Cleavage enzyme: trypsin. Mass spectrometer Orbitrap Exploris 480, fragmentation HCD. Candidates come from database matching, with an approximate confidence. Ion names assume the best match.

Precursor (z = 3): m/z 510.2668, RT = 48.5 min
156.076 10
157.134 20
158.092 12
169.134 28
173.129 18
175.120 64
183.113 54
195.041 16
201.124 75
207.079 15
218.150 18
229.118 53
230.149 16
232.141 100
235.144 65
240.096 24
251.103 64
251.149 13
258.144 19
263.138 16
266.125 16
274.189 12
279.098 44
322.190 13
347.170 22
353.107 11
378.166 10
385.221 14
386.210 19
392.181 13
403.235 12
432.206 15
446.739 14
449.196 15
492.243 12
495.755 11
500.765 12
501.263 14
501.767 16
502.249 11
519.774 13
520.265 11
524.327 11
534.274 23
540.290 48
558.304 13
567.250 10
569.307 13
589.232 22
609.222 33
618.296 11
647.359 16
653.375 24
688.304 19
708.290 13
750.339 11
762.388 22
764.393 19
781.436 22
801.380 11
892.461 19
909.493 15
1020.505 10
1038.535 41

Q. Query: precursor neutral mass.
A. It is 1527.779 Da, since (m/z − 1.00728) × 3 gives that value.

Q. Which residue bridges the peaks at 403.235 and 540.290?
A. The step is 137.055; histidine (H) has residue mass 137.059 and matches it.

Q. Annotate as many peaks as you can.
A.
m/z 201.124: a2+
m/z 229.118: b2+
m/z 258.144: y2-NH3+
m/z 378.166: internal-DYV
m/z 385.221: y3-H2O+
m/z 386.210: y3-NH3+
m/z 392.181: b3+
m/z 403.235: y3+
m/z 446.739: y7-NH3++
m/z 519.774: y8++
m/z 540.290: y4+
m/z 569.307: y9++
m/z 653.375: y5+
m/z 781.436: y6+
m/z 892.461: y7-NH3+
m/z 909.493: y7+
m/z 1038.535: y8+

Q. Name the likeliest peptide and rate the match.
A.
* LDYVEQQIHQQK - 90%